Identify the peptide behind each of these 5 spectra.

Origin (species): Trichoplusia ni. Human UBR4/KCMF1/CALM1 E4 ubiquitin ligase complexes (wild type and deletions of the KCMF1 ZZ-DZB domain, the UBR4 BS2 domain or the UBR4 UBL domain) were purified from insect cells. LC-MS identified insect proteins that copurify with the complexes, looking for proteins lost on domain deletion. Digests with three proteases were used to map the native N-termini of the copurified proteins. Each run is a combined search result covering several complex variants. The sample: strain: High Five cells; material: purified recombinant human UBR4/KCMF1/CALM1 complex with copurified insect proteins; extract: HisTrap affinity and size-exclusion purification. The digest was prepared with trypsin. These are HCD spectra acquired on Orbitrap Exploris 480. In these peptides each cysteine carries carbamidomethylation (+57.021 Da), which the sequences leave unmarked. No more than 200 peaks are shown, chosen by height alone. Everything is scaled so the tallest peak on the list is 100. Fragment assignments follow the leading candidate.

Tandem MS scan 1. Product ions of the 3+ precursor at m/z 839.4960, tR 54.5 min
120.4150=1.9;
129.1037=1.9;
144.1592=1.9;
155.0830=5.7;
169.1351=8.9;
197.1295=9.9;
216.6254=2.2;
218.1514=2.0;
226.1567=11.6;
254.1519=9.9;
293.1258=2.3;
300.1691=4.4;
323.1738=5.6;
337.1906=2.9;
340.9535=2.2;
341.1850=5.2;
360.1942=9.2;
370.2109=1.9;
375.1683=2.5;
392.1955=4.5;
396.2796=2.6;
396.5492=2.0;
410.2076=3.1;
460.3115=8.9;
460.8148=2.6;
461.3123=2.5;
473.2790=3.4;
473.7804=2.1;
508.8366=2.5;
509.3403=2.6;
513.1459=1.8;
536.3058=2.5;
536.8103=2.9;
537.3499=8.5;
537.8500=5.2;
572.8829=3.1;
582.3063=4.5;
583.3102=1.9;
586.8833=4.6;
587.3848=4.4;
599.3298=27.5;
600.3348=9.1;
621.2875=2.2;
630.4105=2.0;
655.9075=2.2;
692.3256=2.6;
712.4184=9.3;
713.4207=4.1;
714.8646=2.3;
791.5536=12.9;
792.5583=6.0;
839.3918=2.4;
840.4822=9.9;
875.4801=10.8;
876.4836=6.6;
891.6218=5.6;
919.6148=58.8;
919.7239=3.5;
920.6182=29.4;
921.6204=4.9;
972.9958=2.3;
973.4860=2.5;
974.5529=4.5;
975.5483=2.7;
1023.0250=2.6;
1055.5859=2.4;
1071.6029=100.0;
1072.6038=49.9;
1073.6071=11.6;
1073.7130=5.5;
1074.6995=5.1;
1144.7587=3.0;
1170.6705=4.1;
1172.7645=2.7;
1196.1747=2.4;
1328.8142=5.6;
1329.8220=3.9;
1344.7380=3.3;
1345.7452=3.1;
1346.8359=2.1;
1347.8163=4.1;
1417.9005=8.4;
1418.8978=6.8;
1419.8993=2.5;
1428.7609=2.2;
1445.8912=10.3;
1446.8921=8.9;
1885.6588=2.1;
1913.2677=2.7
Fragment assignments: 599.33 y6 | 300.17 y6^2+ | 712.42 y7 | 875.48 y8 | 974.55 y9 | 1071.60 y10 | 536.31 y10^2+ | 1170.67 y11 | 1344.74 y13 | 791.55 b7 | 396.28 b7^2+ | 919.61 b8 | 460.31 b8^2+ | 508.84 b9^2+ | 537.35 b10^2+ | 1172.76 b11 | 586.88 b11^2+ | 1346.84 b13 | 1445.89 b14 | 582.31 y6-NH3 | 1328.81 b13-H2O | 891.62 a8 | 1144.76 a11 | 1417.90 a14 | 155.08 int PG | 169.14 int PV-CO | 197.13 int PV | 254.15 int PGV | 341.19 int PGVS | 360.19 int PVY | 473.28 int PVYL | 460.81 b8^2+ M+1 | 461.31 b8^2+ M+2 | 509.34 b9^2+ M+1 | 536.81 y10^2+ M+1 | 537.85 b10^2+ M+1 | 583.31 y6-NH3 M+1 | 587.38 b11^2+ M+1 | 600.33 y6 M+1 | 713.42 y7 M+1 | 792.56 b7 M+1 | 876.48 y8 M+1 | 920.62 b8 M+1 | 921.62 b8 M+2 | 975.55 y9 M+1 | 1072.60 y10 M+1 | 1073.61 y10 M+2 | 1329.82 b13-H2O M+1 | 1345.75 y13 M+1 | 1418.90 a14 M+1 | 1419.90 a14 M+2 | 1446.89 b14 M+1
Putative peptide: LLIRPVVQPGVSSVPVYLPGAAQR
Confidence: 90%
Other possibilities: none in contention
Molecular formula: C116H194N32O30
Explained intensity: 82%
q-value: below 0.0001
Residues whose order the peaks leave open: L1-V7, P19-R24

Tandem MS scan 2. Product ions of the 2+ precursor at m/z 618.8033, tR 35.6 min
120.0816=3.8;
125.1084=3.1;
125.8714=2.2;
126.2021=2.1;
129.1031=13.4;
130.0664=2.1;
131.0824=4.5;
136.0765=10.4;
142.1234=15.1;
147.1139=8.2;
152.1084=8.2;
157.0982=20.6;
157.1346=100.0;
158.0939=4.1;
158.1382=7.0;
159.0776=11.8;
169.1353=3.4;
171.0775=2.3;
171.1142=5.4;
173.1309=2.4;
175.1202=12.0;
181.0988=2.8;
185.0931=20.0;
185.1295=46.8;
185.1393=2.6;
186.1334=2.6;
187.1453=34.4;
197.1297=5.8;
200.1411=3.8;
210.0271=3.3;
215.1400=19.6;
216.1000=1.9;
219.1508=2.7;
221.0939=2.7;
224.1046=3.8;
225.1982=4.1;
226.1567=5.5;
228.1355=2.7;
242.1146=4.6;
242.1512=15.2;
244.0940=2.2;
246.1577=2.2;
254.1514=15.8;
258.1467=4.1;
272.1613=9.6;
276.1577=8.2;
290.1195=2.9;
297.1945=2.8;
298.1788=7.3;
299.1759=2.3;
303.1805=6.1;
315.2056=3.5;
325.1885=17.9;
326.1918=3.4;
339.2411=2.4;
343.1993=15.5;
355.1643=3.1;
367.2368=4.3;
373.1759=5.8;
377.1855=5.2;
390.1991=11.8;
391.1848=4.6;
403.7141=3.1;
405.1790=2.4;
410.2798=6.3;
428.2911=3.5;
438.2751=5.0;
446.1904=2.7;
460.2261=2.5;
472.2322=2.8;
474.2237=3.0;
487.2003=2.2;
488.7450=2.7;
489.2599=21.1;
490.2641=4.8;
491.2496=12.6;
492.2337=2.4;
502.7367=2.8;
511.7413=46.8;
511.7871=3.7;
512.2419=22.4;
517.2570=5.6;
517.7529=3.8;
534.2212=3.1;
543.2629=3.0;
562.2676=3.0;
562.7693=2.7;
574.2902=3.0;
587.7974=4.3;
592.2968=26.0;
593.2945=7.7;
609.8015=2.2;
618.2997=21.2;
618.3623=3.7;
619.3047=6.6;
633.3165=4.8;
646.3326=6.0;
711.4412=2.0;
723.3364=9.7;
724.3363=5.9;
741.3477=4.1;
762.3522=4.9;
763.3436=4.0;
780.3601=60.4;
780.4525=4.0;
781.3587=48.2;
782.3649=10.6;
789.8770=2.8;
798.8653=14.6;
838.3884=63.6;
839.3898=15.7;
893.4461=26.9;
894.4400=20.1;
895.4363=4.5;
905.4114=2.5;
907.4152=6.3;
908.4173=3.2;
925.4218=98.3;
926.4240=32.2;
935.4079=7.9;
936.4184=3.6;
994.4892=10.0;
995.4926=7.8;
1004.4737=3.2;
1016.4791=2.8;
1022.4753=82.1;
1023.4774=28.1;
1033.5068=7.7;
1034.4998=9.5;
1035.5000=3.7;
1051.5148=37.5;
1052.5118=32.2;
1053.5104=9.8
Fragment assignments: 175.12 y1 | 246.16 y2 | 303.18 y3 | 489.26 y4 | 391.18 y6^2+ | 838.39 y7 | 925.42 y8 | 1022.48 y9 | 511.74 y9^2+ | 562.27 y10^2+ | 215.14 b2 | 158.09 y1-NH3 | 472.23 y4-NH3 | 907.42 y8-H2O | 1004.47 y9-H2O | 502.74 y9-H2O^2+ | 197.13 b2-H2O | 187.15 a2 | 609.80 precursor-H2O^2+ | 224.10 int PSG-H2O | 242.11 int PSG | 405.18 int PSGY | 534.22 int PSGYE | 136.08 imm. Y | 490.26 y4 M+1 | 512.24 y9^2+ M+1 | 562.77 y10^2+ M+1 | 839.39 y7 M+1 | 908.42 y8-H2O M+1 | 926.42 y8 M+1 | 1023.48 y9 M+1
Putative peptide: LTPSGYEWGAR
Confidence: 99%
Other possibilities: none in contention
Molecular formula: C56H81N15O17
Explained intensity: 37%
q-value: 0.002
Protein: Pre-mRNA-processing-splicing factor 8 (LOC113502029, A0A7E5WFK0)
Taxon: Trichoplusia ni
Residues whose order the peaks leave open: Y6-E7

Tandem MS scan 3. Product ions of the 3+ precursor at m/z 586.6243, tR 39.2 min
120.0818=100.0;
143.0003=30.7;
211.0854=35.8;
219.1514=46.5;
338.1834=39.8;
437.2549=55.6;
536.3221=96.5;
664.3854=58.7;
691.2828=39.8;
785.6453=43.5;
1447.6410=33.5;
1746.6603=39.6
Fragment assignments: 338.18 y2 | 437.25 y3 | 536.32 y4 | 664.39 y5 | 219.15 a2 | 120.08 imm. F
Putative peptide: FVQQFGNDGTQVVYR
Confidence: 90%
Other possibilities: none in contention
Molecular formula: C79H116N22O24
Explained intensity: 64%
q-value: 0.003
Protein: Rho GTPase-activating protein 190 isoform X1 (LOC113498072, A0A7E5VZJ4)
Taxon: Trichoplusia ni
Residues whose order the peaks leave open: F1-T10, Y14-R15

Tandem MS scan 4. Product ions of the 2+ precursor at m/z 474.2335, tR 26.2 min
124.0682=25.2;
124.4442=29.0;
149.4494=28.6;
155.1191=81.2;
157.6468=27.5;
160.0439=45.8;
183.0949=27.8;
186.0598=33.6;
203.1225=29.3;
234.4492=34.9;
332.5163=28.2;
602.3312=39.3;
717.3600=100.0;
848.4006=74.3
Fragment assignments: 602.33 y5 | 717.36 y6 | 848.40 y7 | 203.12 a2
Putative peptide: VMDELNAR
Confidence: 90%
Other possibilities: none in contention
Molecular formula: C38H66N12O14S
Explained intensity: 40%
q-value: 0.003
Protein: Uncharacterized protein LOC113494928 isoform X1 (LOC113494928, A0A7E5VLU0)
Taxon: Trichoplusia ni
Residues whose order the peaks leave open: E4-R8

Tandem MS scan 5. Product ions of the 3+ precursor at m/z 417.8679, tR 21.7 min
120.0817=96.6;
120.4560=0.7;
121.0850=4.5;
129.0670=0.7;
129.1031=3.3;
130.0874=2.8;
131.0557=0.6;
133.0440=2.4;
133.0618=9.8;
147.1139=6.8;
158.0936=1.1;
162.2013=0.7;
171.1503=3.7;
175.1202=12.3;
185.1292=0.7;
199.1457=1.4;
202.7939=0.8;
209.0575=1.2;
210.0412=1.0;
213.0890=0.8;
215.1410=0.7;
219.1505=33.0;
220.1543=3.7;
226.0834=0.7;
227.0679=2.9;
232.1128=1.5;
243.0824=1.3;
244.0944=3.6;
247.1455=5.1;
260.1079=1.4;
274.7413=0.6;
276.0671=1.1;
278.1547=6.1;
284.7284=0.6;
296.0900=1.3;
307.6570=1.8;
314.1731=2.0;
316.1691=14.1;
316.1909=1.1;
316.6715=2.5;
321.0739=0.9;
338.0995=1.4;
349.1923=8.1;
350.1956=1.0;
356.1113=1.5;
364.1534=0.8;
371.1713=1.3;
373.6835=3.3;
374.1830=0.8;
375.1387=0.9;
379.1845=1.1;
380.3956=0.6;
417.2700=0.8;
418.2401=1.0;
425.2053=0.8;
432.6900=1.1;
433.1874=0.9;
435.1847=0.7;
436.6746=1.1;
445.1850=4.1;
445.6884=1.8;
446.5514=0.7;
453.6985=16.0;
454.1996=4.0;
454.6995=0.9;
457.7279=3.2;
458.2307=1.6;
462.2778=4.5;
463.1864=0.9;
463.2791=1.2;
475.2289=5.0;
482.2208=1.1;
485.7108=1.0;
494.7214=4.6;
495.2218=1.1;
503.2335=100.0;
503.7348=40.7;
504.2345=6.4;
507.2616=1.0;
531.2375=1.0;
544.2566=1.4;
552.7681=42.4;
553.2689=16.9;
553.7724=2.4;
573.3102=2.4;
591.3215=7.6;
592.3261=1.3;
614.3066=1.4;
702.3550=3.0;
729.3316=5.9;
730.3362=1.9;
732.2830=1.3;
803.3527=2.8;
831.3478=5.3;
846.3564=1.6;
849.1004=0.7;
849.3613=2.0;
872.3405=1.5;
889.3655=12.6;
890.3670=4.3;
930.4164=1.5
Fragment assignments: 175.12 y1 | 475.23 y4 | 316.17 y5^2+ | 373.68 y6^2+ | 453.70 y7^2+ | 503.23 y8^2+ | 552.77 y9^2+ | 247.15 b2 | 158.09 y1-NH3 | 614.31 y5-NH3 | 307.66 y5-NH3^2+ | 729.33 y6-NH3 | 889.37 y7-NH3 | 445.19 y7-NH3^2+ | 494.72 y8-NH3^2+ | 544.26 y9-NH3^2+ | 219.15 a2 | 171.15 int VV-CO | 199.15 int VV | 226.08 int NE-H2O | 232.11 int VC-CO | 244.09 int NE | 260.11 int VC | 276.07 int CD | 375.14 int VCD | 531.24 int VCDR | 120.08 imm. F | 133.04 imm. C(cam) | 121.09 imm. F M+1 | 220.15 a2 M+1 | 316.67 y5^2+ M+1 | 374.18 y6^2+ M+1 | 445.69 y7-NH3^2+ M+1 | 454.20 y7^2+ M+1 | 454.70 y7^2+ M+2 | 495.22 y8-NH3^2+ M+1 | 503.73 y8^2+ M+1 | 504.23 y8^2+ M+2 | 553.27 y9^2+ M+1 | 553.77 y9^2+ M+2 | 730.34 y6-NH3 M+1 | 890.37 y7-NH3 M+1
Putative peptide: FVVCDRGNER
Confidence: 99%
Other possibilities: none in contention
Molecular formula: C51H82N18O17S
Explained intensity: 80%
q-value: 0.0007
Protein: Brain tumor protein-like (LOC113508404, A0A7E5X1Z5)
Taxon: Trichoplusia ni
Residues whose order the peaks leave open: G7-E9